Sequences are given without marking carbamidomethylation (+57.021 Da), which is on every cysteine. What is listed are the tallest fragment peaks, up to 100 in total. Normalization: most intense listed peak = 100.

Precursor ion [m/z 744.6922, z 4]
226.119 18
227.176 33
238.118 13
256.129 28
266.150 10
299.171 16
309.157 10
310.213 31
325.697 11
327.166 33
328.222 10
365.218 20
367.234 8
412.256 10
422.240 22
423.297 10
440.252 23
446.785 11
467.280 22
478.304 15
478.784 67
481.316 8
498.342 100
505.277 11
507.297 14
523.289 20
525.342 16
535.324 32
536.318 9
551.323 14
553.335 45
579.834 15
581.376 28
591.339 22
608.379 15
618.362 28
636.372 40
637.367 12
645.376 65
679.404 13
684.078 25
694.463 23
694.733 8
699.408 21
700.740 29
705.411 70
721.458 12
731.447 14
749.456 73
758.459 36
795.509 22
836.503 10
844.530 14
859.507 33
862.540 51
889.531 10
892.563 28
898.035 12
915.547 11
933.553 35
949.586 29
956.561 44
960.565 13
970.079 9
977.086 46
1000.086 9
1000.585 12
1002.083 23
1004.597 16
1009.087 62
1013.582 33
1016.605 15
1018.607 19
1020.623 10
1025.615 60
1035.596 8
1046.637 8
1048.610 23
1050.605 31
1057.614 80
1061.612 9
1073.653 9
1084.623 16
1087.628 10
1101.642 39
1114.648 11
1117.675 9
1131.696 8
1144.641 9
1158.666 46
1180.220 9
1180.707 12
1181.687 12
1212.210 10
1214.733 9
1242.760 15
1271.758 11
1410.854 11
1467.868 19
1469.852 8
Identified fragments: y4 = 498.342, y5 +M[+15.9949] = 645.376, y6 +I = 758.459, y7 +T = 859.507, y8 +P = 956.561, y8++ = 478.784, y9 +G = 1013.582, y9++ = 507.297, y10 +A = 1084.623, y11++ +P = 591.339, y16++ = 889.531, y18++ +AA = 960.565, y19++ +P = 1009.087, y20++ +P = 1057.614, y20+++ = 705.411, y23++ +PVL = 1212.210, b2 +II = 227.176, b3 +T = 328.222, b6 +GPA = 553.335, b8 +PV = 749.456, b9 +L = 862.540, y4-NH3 = 481.316, y5-CH4SO = 581.376, y6-CH4SO = 694.463, y7-CH4SO = 795.509, y8-CH4SO = 892.563, y8-CH4SO++ = 446.785, y9-CH4SO = 949.586, y10-CH4SO = 1020.623, y11-CH4SO = 1117.675, y19-CH4SO++ = 977.086, y19-H2O++ = 1000.086, y20-CH4SO++ = 1025.615, y20-H2O++ = 1048.610, y23-CH4SO++ = 1180.220, b3-H2O = 310.213, b4-H2O = 367.234, b6-H2O = 535.324, b8-H2O = 731.447, b9-H2O = 844.530, b13-H2O = 1180.707, b21-NH3++ = 1002.083, a6 = 525.342, a8 = 721.458, int GPA = 226.119, int TGP-H2O = 238.118, int TGP = 256.129, int PAP = 266.150, int TGPA = 327.166, int PAPV = 365.218, int PAPVL = 478.304, y19-H2O++ M+1 = 1000.585
Plausible peptides:
  IITGPAPVLPPAALR[+28.0313]TPTPAGPTIM[+15.9949]PLIR - moderate
Measured neutral mass: 2974.740 Da

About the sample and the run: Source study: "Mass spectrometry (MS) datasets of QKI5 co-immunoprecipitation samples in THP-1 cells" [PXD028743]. The sample material stems from Homo sapiens. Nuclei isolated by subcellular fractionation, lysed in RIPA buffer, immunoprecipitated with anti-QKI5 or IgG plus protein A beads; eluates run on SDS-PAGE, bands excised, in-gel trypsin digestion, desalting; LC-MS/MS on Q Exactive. Sample details: strain: THP-1; material: nuclear lysate; treatment: anti-QKI5 immunoprecipitation. Enzyme used for proteolysis: trypsin. Fragmentation by HCD; spectra measured on Q Exactive.